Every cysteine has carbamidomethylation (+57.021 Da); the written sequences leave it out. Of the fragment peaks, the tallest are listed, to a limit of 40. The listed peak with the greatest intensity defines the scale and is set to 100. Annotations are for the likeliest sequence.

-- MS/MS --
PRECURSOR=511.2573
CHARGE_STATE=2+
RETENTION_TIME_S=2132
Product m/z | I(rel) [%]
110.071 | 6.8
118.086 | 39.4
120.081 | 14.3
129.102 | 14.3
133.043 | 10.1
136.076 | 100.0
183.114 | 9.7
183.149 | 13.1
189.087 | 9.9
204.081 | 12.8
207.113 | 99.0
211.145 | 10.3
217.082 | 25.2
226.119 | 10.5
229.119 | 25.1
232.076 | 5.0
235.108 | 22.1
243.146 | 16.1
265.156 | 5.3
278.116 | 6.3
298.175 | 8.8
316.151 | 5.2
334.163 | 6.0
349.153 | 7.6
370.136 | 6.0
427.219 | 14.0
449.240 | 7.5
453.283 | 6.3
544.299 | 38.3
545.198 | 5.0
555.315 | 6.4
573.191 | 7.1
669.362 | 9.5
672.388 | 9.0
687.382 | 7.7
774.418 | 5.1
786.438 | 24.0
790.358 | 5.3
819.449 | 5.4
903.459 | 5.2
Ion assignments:
819.449  y7
129.102  y1-H2O
Top hit: DSTEETIVK - doubtful, 30%; alternatively SDTEEILSK - doubtful, 30%; alternatively something unlisted - tentative, 40%
Different peptides fit this precursor.

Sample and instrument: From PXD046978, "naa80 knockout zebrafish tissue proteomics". The sample comes from Danio rerio. The sample: material: gut; genotype: wild type. The proteins had been digested by trypsin. The instrument was Orbitrap Exploris 480, and the fragmentation method was HCD.